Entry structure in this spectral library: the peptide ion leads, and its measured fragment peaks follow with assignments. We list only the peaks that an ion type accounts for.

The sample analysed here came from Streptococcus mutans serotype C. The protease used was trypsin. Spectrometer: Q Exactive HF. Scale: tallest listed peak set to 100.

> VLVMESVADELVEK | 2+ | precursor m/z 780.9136
> 213.16 [100] [b2]
> 185.16 [59] [a2]
> 1249.60 [36] [y11]
> 989.51 [35] [y9]
> 1118.56 [31] [y10]
> 803.41 [30] [y7]
> 312.23 [27] [b3]
> 1348.67 [19] [y12]
> 203.12 [16] [VM-CO internal]
> 617.35 [13] [y5]
> 902.48 [12] [y8]
> 732.38 [12] [y6]
> 488.31 [12] [y4]
> 231.12 [10] [VM internal]
> 375.22 [10] [y3]
> 261.09 [10] [ME internal]
> 360.16 [10] [VME internal]
> 276.16 [8] [y2]
> 258.14 [7] [y2-H2O]
> 1100.54 [7] [y10-H2O]
> 358.16 [5] [DEL internal]
> 147.11 [4] [y1]
> 473.24 [4] [LVME internal]
> 316.11 [4] [ADE internal]
> 342.20 [4] [ELV internal]
> 348.12 [4] [MES internal]
> 599.34 [3] [y5-H2O]
> 233.10 [3] [ME-CO internal]
> 344.20 [3] [LVM internal]
Match confidence: 0.99

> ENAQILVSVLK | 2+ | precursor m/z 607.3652
> 86.10 [100] [immonium L/I]
> 84.08 [78] [immonium K-NH3]
> 129.10 [66] [y1-H2O]
> 658.45 [50] [y6]
> 297.12 [45] [b3-H2O]
> 771.53 [39] [y7]
> 226.08 [38] [b2-H2O]
> 84.05 [31] [immonium E-H2O]
> 446.30 [31] [y4]
> 545.37 [31] [y5]
> 260.20 [17] [y2]
> 244.09 [15] [b2]
> 101.07 [13] [immonium Q]
> 147.11 [13] [y1]
> 216.10 [11] [a2]
> 102.06 [10] [a1]
> 314.15 [10] [NAQ internal]
Match confidence: 0.90